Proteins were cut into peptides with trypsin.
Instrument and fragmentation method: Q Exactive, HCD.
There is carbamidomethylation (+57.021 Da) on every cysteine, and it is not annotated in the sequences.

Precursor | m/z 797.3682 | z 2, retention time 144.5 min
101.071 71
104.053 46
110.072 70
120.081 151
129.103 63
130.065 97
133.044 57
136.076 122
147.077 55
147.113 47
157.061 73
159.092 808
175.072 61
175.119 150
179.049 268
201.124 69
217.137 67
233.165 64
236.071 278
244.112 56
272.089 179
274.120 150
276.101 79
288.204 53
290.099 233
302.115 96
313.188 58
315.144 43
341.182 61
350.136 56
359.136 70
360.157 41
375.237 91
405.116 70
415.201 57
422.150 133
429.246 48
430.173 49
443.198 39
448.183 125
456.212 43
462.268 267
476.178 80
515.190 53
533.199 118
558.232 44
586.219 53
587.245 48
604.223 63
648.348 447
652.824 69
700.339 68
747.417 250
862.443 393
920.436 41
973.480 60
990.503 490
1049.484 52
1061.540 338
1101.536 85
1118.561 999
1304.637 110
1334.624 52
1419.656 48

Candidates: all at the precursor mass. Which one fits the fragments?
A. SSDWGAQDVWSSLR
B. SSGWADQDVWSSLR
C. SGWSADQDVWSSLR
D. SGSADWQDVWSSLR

Answer: A

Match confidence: near certain
Marked peaks:
Imm-Q: 101.071
a2: 147.077
b2-H2O: 157.061
Imm-W: 159.092
b2: 175.072
y1: 175.119
int SL: 201.124
b3-H2O: 272.089
int WS: 274.120
y2: 288.204
b3: 290.099
int DW: 302.115
int WGA: 315.144
int DWG: 359.136
y3: 375.237
int DWGA: 430.173
a4: 448.183
y4: 462.268
b4: 476.178
b5-H2O: 515.190
b5: 533.199
y5: 648.348
y11++: 652.824
y6: 747.417
y7: 862.443
y8-NH3: 973.480
y8: 990.503
y9: 1061.540
y10-NH3: 1101.536
y10: 1118.561
y11: 1304.637
y12: 1419.656